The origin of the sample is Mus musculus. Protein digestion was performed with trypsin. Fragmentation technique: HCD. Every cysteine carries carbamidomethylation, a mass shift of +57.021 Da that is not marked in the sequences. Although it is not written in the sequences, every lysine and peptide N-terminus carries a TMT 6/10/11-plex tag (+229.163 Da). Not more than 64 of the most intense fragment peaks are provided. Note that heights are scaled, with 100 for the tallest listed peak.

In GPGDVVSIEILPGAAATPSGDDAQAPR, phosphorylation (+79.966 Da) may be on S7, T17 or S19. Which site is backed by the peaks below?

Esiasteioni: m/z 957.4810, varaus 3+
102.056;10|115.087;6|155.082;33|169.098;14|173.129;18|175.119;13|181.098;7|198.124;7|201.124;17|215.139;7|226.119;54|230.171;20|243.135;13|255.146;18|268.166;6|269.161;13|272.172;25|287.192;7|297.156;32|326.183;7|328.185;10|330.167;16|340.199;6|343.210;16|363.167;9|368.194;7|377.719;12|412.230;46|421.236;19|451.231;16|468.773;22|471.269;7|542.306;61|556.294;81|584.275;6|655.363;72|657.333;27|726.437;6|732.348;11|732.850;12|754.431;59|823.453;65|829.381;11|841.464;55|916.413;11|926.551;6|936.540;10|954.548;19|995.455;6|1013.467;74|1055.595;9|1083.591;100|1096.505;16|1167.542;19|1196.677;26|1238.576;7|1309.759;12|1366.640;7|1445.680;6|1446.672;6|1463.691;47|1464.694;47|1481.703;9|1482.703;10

The modification is on T17: GPGDVVSIEILPGAAAT(+79.97)PSGDDAQAPR. The evidence from y9 at 916.413 and y10 at 1013.467 fits T17 and not S19. Looking at b7 at 841.464, b9 at 1083.591 and b10 at 1196.677, the match is with T17, not with S7.

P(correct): 0.99
Fragment assignments:
m/z 102.056: imm(E)
m/z 155.082: internal PG
m/z 169.098: internal AP
m/z 173.129: internal SI-28
m/z 175.119: y1
m/z 201.124: internal SI
m/z 215.139: internal IE-28
m/z 226.119: internal PGA
m/z 230.171: tag ion
m/z 243.135: internal IE
m/z 255.146: y2-17
m/z 268.166: internal LPG
m/z 272.172: y2
m/z 287.192: b1
m/z 297.156: internal QAP
m/z 326.183: y3-17
m/z 330.167: internal SIE
m/z 343.210: y3
m/z 368.194: internal AQAP
m/z 471.269: y4
m/z 542.306: y5
m/z 556.294: b4
m/z 584.275: y12-98^2+
m/z 655.363: b5
m/z 657.333: y6
m/z 726.437: a6
m/z 732.348: y16-98^2+
m/z 732.850: y16-98^2+ isotope
m/z 754.431: b6
m/z 823.453: b7-18
m/z 829.381: y8
m/z 841.464: b7
m/z 916.413: y9
m/z 926.551: a8
m/z 936.540: b8-18
m/z 954.548: b8
m/z 995.455: y10-18
m/z 1013.467: y10
m/z 1055.595: a9
m/z 1083.591: b9
m/z 1096.505: y11-98
m/z 1167.542: y12-98
m/z 1196.677: b10
m/z 1238.576: y13-98
m/z 1309.759: b11
m/z 1366.640: y15-98
m/z 1463.691: y16-98
m/z 1464.694: y16-98 isotope